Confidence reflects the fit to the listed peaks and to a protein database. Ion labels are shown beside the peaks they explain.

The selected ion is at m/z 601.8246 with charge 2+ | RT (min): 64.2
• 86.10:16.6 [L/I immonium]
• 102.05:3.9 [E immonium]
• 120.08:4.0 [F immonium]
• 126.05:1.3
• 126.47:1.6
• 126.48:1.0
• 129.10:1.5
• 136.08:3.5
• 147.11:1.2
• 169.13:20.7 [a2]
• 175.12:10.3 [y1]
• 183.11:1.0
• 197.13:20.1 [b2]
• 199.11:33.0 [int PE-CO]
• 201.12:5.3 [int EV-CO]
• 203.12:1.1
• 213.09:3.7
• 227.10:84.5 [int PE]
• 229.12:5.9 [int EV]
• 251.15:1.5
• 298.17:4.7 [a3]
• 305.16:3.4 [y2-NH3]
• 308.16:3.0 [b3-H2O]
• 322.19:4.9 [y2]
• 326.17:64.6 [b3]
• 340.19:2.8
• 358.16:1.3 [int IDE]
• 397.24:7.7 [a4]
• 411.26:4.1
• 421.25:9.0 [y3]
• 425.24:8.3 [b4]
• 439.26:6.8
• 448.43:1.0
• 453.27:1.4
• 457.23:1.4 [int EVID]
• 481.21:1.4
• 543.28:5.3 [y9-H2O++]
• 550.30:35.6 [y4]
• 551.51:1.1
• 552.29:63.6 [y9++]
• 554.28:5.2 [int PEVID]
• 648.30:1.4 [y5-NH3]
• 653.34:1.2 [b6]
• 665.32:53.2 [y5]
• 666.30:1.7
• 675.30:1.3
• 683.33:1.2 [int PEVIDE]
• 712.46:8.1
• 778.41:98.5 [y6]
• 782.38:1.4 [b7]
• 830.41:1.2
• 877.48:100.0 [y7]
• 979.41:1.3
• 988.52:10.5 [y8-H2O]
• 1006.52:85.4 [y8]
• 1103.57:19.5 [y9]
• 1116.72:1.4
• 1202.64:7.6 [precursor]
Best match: VPEVIDEVFR (0.99)
PTMs: none | Calculated monoisotopic mass: 1201.6343 Da | Intensity explained: 94% | Bonds covered: 9 of 9 | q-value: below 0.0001 | Measured neutral mass: 1201.635 Da | Stretches of unproven order: none

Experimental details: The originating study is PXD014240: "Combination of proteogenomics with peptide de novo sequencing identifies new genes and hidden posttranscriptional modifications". The biological source of the sample is Sordaria macrospora. Conditions of this sample: strain: R19027 (wild type); genotype: wild type; genome: PRJNA391581; material: mycelium; time: 7 days; medium: BMM liquid medium; method: trypsin digestion, pH 8. Proteolysis was carried out with trypsin.